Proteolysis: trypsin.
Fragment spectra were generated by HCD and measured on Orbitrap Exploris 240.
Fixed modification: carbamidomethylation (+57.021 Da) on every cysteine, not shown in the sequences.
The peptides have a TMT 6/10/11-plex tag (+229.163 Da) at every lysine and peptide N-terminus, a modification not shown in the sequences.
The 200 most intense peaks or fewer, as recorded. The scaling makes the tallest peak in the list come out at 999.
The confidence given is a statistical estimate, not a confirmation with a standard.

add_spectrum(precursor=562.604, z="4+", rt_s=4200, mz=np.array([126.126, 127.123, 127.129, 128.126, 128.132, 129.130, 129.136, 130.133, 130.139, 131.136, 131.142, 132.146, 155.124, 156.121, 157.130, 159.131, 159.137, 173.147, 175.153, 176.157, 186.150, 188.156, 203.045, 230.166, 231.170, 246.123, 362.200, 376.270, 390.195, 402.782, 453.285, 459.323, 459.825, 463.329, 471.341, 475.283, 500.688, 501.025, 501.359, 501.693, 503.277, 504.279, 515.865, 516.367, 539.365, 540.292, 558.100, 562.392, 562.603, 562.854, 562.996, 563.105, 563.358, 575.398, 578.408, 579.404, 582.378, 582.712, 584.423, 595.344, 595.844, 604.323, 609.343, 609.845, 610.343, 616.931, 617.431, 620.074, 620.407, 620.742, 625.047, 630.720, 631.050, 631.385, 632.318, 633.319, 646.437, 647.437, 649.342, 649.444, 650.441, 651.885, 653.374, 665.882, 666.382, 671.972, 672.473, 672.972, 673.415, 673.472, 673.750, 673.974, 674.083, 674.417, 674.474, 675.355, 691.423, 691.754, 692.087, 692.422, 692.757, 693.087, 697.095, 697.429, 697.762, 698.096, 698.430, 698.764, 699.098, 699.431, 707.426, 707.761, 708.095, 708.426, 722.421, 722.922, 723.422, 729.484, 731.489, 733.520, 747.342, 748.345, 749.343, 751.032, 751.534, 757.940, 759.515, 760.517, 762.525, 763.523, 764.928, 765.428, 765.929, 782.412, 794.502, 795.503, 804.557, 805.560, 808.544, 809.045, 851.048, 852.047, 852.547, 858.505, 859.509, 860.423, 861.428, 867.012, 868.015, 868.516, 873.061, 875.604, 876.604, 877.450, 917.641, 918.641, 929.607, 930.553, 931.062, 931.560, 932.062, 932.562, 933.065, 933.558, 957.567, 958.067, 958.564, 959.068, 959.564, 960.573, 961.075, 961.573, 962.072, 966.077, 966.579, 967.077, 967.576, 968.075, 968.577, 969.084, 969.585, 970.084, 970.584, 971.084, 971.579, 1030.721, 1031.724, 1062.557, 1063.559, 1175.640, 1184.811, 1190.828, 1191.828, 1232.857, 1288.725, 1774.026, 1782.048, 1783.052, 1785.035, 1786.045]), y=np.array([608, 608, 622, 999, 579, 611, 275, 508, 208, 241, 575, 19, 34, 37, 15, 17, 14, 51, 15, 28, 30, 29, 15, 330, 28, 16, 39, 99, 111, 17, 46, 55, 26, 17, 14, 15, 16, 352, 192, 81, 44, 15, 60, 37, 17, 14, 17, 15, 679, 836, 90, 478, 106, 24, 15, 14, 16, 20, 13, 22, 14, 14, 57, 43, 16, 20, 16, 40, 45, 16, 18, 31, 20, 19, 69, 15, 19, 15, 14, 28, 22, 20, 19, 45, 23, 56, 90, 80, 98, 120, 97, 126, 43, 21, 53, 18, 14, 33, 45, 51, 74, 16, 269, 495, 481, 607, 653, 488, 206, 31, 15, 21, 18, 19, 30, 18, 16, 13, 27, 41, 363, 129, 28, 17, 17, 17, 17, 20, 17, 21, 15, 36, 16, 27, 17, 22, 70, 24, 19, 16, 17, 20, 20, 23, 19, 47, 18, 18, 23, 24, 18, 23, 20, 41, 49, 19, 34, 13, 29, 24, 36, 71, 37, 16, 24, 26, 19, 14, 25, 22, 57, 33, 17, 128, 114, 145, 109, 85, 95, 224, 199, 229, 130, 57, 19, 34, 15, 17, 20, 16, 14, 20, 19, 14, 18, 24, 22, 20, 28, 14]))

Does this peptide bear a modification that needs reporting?
None.

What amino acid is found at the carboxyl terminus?
Lysine, symbol K.

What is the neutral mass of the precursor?
2246.387 Da [(m/z − 1.00728) × 4].

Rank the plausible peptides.
CIEDLKLLAKK
Assignment confidence: very strong
Runners-up: -

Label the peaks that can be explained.
126.126	reporter
127.123	reporter
127.129	reporter
128.126	reporter
128.132	reporter
129.130	reporter
129.136	reporter
130.133	reporter
130.139	reporter
131.136	reporter
131.142	reporter
132.146	reporter M+1
230.166	cleaved tag
231.170	cleaved tag M+1
362.200	a1+
376.270	y1+
390.195	b1+
402.782	y3++
459.323	y4++
459.825	y4++ M+1
463.329	y6+++
475.283	a2+
501.025	y7+++
501.359	y7+++ M+1
501.693	y7+++ M+2
503.277	b2+
504.279	b2+ M+1
515.865	y5++
516.367	y5++ M+1
539.365	y8+++
558.100	precursor-H2O++++
562.603	precursor++++
562.854	precursor++++ M+1
563.105	precursor++++ M+2
563.358	precursor++++ M+3
582.378	y9+++
582.712	y9+++ M+1
584.423	internal-LKL
604.323	a3+
609.343	b6++
609.845	b6++ M+1
610.343	b6++ M+2
620.074	y10+++
620.407	y10+++ M+1
620.742	y10+++ M+2
632.318	b3+
633.319	b3+ M+1
665.882	b7++
666.382	b7++ M+1
722.421	b8++
722.922	b8++ M+1
723.422	b8++ M+2
733.520	y2+
747.342	b4+
748.345	b4+ M+1
749.343	b4+ M+2
751.032	y7++
751.534	y7++ M+1
757.940	b9++
804.557	y3+
805.560	y3+ M+1
808.544	y8++
809.045	y8++ M+1
860.423	b5+
861.428	b5+ M+1
873.061	y9++
917.641	y4+
918.641	y4+ M+1
929.607	y10++
1030.721	y5+
1031.724	y5+ M+1